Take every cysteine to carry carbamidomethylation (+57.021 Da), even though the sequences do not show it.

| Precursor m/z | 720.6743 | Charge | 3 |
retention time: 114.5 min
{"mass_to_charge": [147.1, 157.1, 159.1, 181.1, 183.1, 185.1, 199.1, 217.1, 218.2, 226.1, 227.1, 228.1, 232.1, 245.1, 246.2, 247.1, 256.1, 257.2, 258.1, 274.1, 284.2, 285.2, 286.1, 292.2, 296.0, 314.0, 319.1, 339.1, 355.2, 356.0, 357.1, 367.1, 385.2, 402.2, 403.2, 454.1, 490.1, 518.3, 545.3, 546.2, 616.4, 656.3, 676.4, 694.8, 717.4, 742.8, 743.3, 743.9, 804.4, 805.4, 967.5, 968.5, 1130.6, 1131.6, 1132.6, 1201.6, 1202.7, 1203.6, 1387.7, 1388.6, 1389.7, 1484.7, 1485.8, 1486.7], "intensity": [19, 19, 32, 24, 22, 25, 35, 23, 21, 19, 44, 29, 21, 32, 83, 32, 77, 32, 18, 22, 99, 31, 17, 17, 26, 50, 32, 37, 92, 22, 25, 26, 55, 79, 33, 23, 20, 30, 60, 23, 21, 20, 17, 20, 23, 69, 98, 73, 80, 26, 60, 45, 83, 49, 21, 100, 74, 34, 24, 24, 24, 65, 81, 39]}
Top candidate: EDSACIPWAYYSTVDRVK
Estimated confidence: firm, 99%
Other possibilities: none
Modifications: only the fixed ones
Molecular formula: C96H142N24O31S
Protein: Ceruloplasmin (Cp, Q61147)
Organism: Mus musculus
Identified fragments: 147.1 y1, 159.1 immonium W, 217.1 a2, 227.1 b2-H2O, 245.1 b2, 246.2 y2, 402.2 y3, 616.4 y5, 676.4 b6, 694.8 y11(2+), 717.4 y6, 743.3 y12(2+), 804.4 y7, 805.4 y7+i, 967.5 y8, 968.5 y8+i, 1130.6 y9, 1131.6 y9+i, 1201.6 y10, 1202.7 y10+i, 1387.7 y11, 1388.6 y11+i, 1484.7 y12

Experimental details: The sample material stems from Mus musculus. Proteolytic enzyme: trypsin. Fragment m/z values are accurate only to about 0.5.